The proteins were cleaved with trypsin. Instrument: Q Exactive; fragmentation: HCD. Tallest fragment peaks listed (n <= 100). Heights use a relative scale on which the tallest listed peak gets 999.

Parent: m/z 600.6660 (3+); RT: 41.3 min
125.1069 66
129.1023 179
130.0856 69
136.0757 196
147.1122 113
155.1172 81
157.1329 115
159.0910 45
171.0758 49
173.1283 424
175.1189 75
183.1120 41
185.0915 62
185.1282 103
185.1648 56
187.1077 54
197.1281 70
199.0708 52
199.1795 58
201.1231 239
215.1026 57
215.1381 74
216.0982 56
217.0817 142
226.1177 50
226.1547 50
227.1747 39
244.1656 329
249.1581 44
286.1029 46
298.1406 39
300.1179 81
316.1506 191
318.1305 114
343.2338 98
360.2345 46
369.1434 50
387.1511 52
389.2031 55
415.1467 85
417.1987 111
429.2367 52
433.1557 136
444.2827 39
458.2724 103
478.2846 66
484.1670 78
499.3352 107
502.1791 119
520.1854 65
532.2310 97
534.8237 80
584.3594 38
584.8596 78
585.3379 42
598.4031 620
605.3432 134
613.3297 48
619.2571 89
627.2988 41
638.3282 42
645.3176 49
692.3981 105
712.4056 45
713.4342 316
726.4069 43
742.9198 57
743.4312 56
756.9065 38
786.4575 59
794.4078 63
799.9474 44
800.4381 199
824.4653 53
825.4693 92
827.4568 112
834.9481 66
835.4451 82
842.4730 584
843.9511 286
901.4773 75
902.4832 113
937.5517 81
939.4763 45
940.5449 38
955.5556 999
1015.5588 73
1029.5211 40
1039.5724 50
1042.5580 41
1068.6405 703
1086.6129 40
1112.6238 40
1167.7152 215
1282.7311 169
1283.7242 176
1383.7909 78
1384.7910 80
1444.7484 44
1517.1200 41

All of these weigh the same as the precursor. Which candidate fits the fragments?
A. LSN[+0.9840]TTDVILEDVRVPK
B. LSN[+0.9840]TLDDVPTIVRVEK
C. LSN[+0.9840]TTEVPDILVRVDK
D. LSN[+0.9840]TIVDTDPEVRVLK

Selected: A, LSN[+0.9840]TTDVILEDVRVPK. b and y ions matched to peaks: 22 for A, 10 for B, 10 for C and 11 for D.

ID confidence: firm, 99%
Assignments: 955.5556 [y8]; 1068.6405 [y9]; 598.4031 [y5]; 842.4730 [y7]; 173.1283 [a2]; 244.1656 [y2]; 713.4342 [y6]; 843.9511 [y15²⁺]; 201.1231 [b2]; 1167.7152 [y10]; 800.4381 [y14²⁺]; 316.1506 [b3]; 129.1023 [y1-H2O]; 1283.7242 [y11 13C]; 1282.7311 [y11]; 217.0817 [int. N[+0.9840]T]; 433.1557 [int. N[+0.9840]TTD]; 318.1305 [int. N[+0.9840]TT]; 147.1122 [y1]; 417.1987 [b4]; 499.3352 [y4]; 692.3981 [y12²⁺]; 343.2338 [y3]; 835.4451 [y15-NH3²⁺]; 937.5517 [y8-H2O]; 300.1179 [int. N[+0.9840]TT-H2O]; 1384.7910 [y12 13C]; 534.8237 [y9²⁺]; 1383.7909 [y12]; 197.1281 [int. VP]; 130.0856 [y1-NH3]; 478.2846 [y8²⁺]; 834.9481 [y15-H2O²⁺]; 199.1795 [int. IL-CO]; 215.1026 [int. DV]; 742.9198 [y13²⁺]; 389.2031 [a4]; 187.1077 [int. DV-CO]; 824.4653 [y7-H2O]; 429.2367 [int. TDVI]; 199.0708 [int. N[+0.9840]T-H2O]; 226.1547 [y2-H2O]; 183.1120 [b2-H2O]; 298.1406 [b3-H2O]; 227.1747 [int. IL]; 584.3594 [y10²⁺]